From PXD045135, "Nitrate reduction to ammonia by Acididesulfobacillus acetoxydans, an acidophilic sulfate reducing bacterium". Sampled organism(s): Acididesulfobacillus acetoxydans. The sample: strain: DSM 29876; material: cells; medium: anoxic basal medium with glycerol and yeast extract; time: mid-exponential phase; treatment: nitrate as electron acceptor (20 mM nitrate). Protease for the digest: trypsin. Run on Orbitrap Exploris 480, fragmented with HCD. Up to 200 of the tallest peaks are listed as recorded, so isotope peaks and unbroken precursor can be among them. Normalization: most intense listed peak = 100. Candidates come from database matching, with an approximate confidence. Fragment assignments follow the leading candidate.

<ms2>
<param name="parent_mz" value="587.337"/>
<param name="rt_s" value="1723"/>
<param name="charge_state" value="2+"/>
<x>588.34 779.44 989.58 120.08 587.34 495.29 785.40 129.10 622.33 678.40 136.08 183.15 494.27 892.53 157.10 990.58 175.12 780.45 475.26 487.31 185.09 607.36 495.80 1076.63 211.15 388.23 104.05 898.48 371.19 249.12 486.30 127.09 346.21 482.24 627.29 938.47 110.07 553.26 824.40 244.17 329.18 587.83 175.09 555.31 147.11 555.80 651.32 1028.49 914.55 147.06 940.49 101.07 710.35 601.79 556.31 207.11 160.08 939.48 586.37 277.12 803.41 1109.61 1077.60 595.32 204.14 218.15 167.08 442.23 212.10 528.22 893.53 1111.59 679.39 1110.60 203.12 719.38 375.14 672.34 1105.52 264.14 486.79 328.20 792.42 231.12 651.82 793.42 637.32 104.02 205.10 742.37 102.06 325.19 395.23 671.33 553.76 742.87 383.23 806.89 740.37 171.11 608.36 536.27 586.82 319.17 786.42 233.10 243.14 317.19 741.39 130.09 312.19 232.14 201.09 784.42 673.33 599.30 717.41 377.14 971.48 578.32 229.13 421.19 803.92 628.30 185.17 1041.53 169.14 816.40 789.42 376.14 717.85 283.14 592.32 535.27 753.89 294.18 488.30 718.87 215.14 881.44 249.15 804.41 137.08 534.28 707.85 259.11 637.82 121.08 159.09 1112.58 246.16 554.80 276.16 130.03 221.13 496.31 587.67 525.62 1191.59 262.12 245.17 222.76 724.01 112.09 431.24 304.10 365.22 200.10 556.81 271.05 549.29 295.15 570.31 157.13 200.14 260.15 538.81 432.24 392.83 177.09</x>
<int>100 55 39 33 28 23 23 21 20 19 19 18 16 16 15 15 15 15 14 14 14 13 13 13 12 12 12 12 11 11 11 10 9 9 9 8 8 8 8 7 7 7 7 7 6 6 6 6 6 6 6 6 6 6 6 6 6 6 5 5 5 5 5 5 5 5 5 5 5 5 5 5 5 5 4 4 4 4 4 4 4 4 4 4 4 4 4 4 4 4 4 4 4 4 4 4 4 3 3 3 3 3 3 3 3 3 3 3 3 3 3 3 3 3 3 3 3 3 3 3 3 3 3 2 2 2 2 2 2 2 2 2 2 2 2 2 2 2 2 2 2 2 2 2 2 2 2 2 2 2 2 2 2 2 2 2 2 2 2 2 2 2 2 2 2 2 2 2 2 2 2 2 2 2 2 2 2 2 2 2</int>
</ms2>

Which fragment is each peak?
y7 779.44; y9 989.58; prec(2+) 587.34; y9(2+) 495.29; y6 678.40; immonium Y 136.08; y4 494.27; y8 892.53; a2 157.10; y9 iso1 990.58; y1 175.12; y7 iso1 780.45; b2 185.09; y5 607.36; y9(2+) iso1 495.80; y10 1076.63; b2-18 167.08; y8 iso1 893.53; y6 iso1 679.39; b3-18 264.14; b4 395.23; internal PLTA 383.23; y5 iso1 608.36; internal PLT 312.19; internal PLT-18 294.18; immonium Y iso1 137.08; internal PLTAL 496.31; immonium R-17 112.09; y10(2+) 538.81

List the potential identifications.
PSPLTALGVYR (prob. 99%)

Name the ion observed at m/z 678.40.
It is y6 at m/z 678.40: the last 6 residues (ALGVYR), charge 1+.

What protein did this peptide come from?
Leucine dehydrogenase (DEACI_2530, A0A8S0WGR4), residues 146 to 156.

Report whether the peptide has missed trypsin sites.
None were missed.

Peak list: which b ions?
b2 and b4.